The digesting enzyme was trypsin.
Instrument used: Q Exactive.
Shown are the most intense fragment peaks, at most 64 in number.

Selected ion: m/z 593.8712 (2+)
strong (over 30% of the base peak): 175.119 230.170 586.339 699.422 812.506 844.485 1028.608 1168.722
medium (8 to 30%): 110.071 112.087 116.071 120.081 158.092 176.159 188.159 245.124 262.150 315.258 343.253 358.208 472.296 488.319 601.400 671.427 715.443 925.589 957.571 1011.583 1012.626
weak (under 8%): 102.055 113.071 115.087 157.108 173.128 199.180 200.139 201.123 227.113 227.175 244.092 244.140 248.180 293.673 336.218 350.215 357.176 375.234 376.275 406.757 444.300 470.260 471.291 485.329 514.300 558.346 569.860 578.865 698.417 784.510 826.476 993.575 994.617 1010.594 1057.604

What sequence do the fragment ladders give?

A precursor at m/z 593.8712 with charge 2+ means a neutral mass of 1185.728 Da.

y series, reading in from the C-terminus, initial value water plus a proton (19.018):
y1 175.119: +156.101 = R
y2 262.150: +87.031 = S
y3 375.234: +113.084 = L/I
y4 488.319: +113.085 = L/I
y5 601.400: +113.081 = L/I
y6 715.443: +114.043 = N
y7 844.485: +129.042 = E
Remainder from the last y ion to MH+: 342.25 = L/I with the terminal +229.16

With a proton (1.007) as the starting point, the b ladder from the N-terminus reads:
b1 343.253: +342.246 = L/I with the terminal +229.16
b2 472.296: +129.043 = E
b3 586.339: +114.043 = N
b4 699.422: +113.083 = L/I
b5 812.506: +113.084 = L/I
b6 925.589: +113.083 = L/I
b7 1012.626: +87.037 = S
Delta (MH+ - H2O - last b): 156.10 = R

(tmt)-LENILLSR is the matched peptide, and its calculated mass is 1185.728 Da. Telling L from I takes more than these masses.

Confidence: very strong
Peaks accounted for: 699.422 [b4]; 175.119 [y1]; 812.506 [b5]; 230.170 [tag ion]; 586.339 [b3]; 844.485 [y7]; 245.124 [y2-17]; 715.443 [y6]; 343.253 [b1]; 472.296 [b2]; 671.427 [a4]; 158.092 [y1-17]; 925.589 [b6]; 315.258 [a1]; 112.087 [imm R-17]; 262.150 [y2]; 358.208 [y3-17]; 601.400 [y5]; 488.319 [y4]; 1012.626 [b7]; 357.176 [int. ENI]; 784.510 [a5]; 444.300 [a2]; 375.234 [y3]; 698.417 [y6-17]; 201.123 [int. LS]; 244.092 [int. EN]; 471.291 [y4-17]; 826.476 [y7-18]; 558.346 [a3]; 470.260 [int. ENIL]; 994.617 [b7-18]; 244.140 [y2-18]; 199.180 [int. IL-28]; 102.055 [imm E]; 227.175 [int. IL]; 157.108 [y1-18]; 173.128 [int. LS-28]